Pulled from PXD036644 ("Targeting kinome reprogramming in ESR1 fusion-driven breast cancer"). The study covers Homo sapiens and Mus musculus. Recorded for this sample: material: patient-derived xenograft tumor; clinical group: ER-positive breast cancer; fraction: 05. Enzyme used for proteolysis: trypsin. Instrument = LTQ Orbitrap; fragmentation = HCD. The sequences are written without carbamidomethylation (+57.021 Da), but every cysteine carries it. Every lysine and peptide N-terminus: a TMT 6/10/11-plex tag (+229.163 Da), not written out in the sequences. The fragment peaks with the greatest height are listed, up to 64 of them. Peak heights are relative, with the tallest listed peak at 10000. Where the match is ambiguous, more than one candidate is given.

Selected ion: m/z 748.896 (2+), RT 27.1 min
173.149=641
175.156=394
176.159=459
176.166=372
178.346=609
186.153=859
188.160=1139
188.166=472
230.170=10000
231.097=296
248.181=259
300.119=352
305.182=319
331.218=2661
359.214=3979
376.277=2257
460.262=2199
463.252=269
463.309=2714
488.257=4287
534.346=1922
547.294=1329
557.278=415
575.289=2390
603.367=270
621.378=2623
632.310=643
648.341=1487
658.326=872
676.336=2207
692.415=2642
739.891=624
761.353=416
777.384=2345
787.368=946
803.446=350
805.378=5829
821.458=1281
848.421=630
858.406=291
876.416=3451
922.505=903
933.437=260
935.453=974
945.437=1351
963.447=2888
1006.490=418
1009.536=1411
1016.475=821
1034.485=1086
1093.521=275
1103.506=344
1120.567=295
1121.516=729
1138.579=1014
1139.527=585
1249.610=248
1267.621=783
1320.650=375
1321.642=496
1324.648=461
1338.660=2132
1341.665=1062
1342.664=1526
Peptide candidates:
#1 EESTEASASK (0.99)
Molecular formula: C56[13C]8H107N13[15N]2O25
Theoretical neutral mass: 1495.7772 Da
Bond coverage: 9 of 9
Measured neutral mass: 1495.777 Da
Order taken from the database: none
Fragment assignments:
- 230.170: tag ion
- 805.378: b5
- 488.257: b2
- 359.214: b1
- 876.416: b6
- 963.447: b7
- 463.309: y2
- 331.218: a1
- 692.415: y5
- 621.378: y4
- 575.289: b3
- 777.384: a5
- 376.277: y1
- 676.336: b4
- 460.262: a2
- 534.346: y3
- 648.341: a4
- 1009.536: y8
- 945.437: b7-H2O
- 547.294: a3
- 821.458: y6
- 1034.485: b8
- 1138.579: y9
- 935.453: a7
- 787.368: b5-H2O
- 922.505: y7
- 658.326: b4-H2O
- 1016.475: b8-H2O
- 1121.516: b9
- 848.421: a6
- 739.891: precursor-H2O++
- 1006.490: a8
- 557.278: b3-H2O
- 803.446: y6-H2O
- 1103.506: b9-H2O
- 231.097: int(TE)
- 1120.567: y9-H2O
- 858.406: b6-H2O
- 1093.521: a9
- 603.367: y4-H2O